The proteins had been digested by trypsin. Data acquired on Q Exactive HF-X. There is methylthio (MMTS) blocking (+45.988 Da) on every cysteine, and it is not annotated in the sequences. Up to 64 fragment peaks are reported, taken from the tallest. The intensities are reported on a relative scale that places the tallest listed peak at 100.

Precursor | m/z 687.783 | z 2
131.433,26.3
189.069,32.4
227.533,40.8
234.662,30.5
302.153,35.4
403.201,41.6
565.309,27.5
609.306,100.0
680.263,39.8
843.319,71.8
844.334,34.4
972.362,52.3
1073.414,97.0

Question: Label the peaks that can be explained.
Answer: y8 (1073.414), y6 (843.319), y7 (972.362), b4 (403.201), y5 (680.263), b3 (302.153), b2 (189.069)

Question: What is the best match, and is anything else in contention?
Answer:
#1 MGITEYNNQCR: near certain